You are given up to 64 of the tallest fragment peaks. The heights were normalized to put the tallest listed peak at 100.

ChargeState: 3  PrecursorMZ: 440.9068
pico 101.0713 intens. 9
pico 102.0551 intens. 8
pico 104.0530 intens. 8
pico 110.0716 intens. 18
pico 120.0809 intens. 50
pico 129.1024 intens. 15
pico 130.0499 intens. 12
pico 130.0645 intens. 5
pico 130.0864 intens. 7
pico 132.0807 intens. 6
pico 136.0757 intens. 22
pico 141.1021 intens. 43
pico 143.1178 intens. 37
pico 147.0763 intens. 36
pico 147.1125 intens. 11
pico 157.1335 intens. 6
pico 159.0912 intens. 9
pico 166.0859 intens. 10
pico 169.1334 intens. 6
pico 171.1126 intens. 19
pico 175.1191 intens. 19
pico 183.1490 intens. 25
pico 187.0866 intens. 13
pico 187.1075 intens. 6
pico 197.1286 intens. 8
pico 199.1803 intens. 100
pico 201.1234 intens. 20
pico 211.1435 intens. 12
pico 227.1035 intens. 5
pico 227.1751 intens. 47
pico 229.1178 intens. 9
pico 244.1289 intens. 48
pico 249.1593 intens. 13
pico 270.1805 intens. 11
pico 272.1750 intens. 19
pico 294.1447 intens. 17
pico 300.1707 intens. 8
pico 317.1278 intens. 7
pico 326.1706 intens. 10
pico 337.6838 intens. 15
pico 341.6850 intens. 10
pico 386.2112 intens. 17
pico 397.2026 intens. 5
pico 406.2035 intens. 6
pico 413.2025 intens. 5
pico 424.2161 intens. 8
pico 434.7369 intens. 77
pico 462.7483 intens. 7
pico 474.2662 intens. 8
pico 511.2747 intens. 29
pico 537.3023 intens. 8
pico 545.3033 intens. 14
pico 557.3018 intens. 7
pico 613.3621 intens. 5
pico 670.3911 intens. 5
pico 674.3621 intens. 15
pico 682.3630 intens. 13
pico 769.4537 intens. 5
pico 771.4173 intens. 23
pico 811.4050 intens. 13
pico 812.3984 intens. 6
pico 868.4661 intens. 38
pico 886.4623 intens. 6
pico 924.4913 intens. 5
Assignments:
y1 175.1191
y4 474.2662
y5 545.3033
y6 682.3630
y6^2 341.6850
y7 811.4050
y7^2 406.2035
y8 924.4913
y8^2 462.7483
y9^2 511.2747
b2 300.1707
y7-H2O^2 397.2026
a2 272.1750
imm(E) 102.0551
imm(H) 110.0716
imm(W) 159.0912
Match: LWPLEHAIADR, probability 99%
Mods: none
Chemical formula: C61H93N17O16
Theoretical neutral mass: 1319.6986 Da
Error: -0.0 ppm
Source protein: Ankyrin repeat protein 1 (GL50803_0011164, A8B821)
Residues: 645-655
Species: Giardia intestinalis
Termini: one end was not made by the enzyme

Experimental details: Organism: Giardia lamblia ATCC 50803. Proteins were cut into peptides with trypsin. Tandem mass spectra were obtained on Q Exactive Plus by means of HCD fragmentation.